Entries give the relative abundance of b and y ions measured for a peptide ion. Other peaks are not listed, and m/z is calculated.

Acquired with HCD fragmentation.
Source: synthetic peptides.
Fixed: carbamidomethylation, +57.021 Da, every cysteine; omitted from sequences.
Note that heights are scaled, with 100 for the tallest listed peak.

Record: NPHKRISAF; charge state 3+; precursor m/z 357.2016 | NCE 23
```
166.086,"100" (y1)
212.103,"7" (b2)
429.751,"61" (y7^2+)
452.759,"68" (b8^2+)
478.277,"93" (y8^2+)
593.341,"6" (y5)
```

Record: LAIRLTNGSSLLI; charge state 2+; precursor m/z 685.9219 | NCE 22
```
132.102,"4" (y1)
185.128,"3" (b2)
245.186,"56" (y2)
358.270,"4" (y3)
507.291,"33" (b10^2+)
563.833,"77" (b11^2+)
593.861,"5" (y11^2+)
620.375,"89" (b12^2+)
703.398,"9" (y7)
926.542,"5" (b9)
1013.574,"31" (b10)
1126.658,"100" (b11)
1239.742,"9" (b12)
```

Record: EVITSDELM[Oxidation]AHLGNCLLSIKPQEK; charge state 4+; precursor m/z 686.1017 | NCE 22
```
147.113,"1" (y1)
229.118,"34" (b2)
342.202,"9" (b3)
415.243,"1" (y7^2+)
443.250,"3" (b4)
471.785,"1" (y8^2+)
501.267,"2" (y4)
530.282,"1" (b5)
569.979,"1" (y15^3+)
608.342,"1" (y10^2+)
618.990,"3" (y16^3+)
645.309,"1" (b6)
656.685,"4" (y17^3+)
665.363,"1" (y11^2+)
693.874,"1" (y12^2+)
699.699,"8" (y18^3+)
738.042,"26" (y19^3+)
750.416,"1" (y13^2+)
767.052,"70" (y20^3+)
780.064,"2" (b21^3+)
800.735,"100" (y21^3+)
818.946,"1" (y14^2+)
829.478,"2" (y7)
838.429,"42" (y22^3+)
854.464,"1" (y15^2+)
871.452,"1" (y23^3+)
927.982,"1" (y16^2+)
942.562,"1" (y8)
1150.075,"1" (y20^2+)
```

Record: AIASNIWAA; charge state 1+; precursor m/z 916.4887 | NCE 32
```
185.128,"44" (b2)
256.166,"56" (b3)
343.198,"15" (b4)
347.171,"13" (y3)
457.241,"100" (b5)
570.325,"82" (b6)
756.404,"25" (b7)
827.441,"30" (b8)
```

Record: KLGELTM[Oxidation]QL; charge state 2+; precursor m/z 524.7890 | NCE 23
```
132.102,"32" (y1)
242.186,"14" (b2)
260.160,"52" (y2)
299.208,"4" (b3)
321.695,"1" (b6^2+)
395.212,"21" (b7^2+)
407.196,"25" (y3)
428.250,"34" (b4)
459.242,"74" (b8^2+)
508.244,"24" (y4)
541.334,"56" (b5)
621.328,"14" (y5)
642.382,"49" (b6)
750.370,"2" (y6)
789.417,"100" (b7)
807.392,"9" (y7)
917.476,"60" (b8)
920.476,"1" (y8)
```

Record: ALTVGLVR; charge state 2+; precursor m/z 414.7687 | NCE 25
```
175.119,"4" (y1)
185.128,"31" (b2)
222.650,"1" (y4^2+)
272.184,"3" (y5^2+)
274.187,"3" (y2)
286.176,"12" (b3)
322.708,"4" (y6^2+)
379.250,"1" (y7^2+)
385.245,"1" (b4)
387.271,"4" (y3)
442.266,"1" (b5)
444.293,"74" (y4)
543.361,"35" (y5)
555.350,"1" (b6)
644.409,"100" (y6)
757.493,"1" (y7)
```

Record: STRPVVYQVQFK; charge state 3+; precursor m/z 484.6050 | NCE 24
```
147.113,"5" (y1)
189.087,"2" (b2)
221.624,"1" (b4^2+)
261.158,"3" (y4^2+)
271.158,"9" (b5^2+)
294.181,"11" (y2)
320.692,"19" (b6^2+)
325.187,"4" (y5^2+)
345.188,"4" (b3)
402.224,"21" (b7^2+)
406.719,"41" (y6^2+)
422.240,"14" (y3)
442.241,"1" (b4)
456.253,"4" (y7^2+)
466.253,"18" (b8^2+)
515.788,"5" (b9^2+)
521.308,"54" (y4)
541.309,"73" (b5)
554.313,"1" (y9^2+)
579.817,"1" (b10^2+)
640.378,"100" (b6)
649.367,"50" (y5)
653.351,"1" (b11^2+)
682.888,"2" (y11^2+)
803.441,"13" (b7)
812.430,"44" (y6)
911.499,"3" (y7)
931.500,"5" (b8)
```

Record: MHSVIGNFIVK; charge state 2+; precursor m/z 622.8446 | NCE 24
```
147.113,"8" (y1)
246.181,"5" (y2)
269.107,"79" (b2)
356.139,"15" (b3)
359.265,"2" (y3)
443.716,"2" (b8^2+)
455.207,"9" (b4)
500.258,"2" (b9^2+)
506.334,"2" (y4)
557.324,"36" (y10^2+)
568.291,"13" (b5)
620.377,"2" (y5)
625.313,"2" (b6)
677.398,"23" (y6)
790.482,"27" (y7)
886.424,"5" (b8)
889.551,"20" (y8)
976.583,"100" (y9)
999.508,"8" (b9)
1098.576,"5" (b10)
1113.641,"4" (y10)
```

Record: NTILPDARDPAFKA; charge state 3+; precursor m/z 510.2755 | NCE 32
```
183.113,"1" (y3^2+)
216.098,"35" (b2)
218.150,"34" (y2)
329.182,"14" (b3)
365.218,"9" (y3)
402.722,"4" (y7^2+)
438.240,"44" (y8^2+)
495.754,"5" (y9^2+)
533.308,"42" (y5)
544.280,"100" (y10^2+)
600.822,"42" (y11^2+)
648.335,"2" (y6)
657.364,"14" (y12^2+)
707.888,"3" (y13^2+)
875.473,"10" (y8)
990.500,"4" (y9)
1087.553,"25" (y10)
```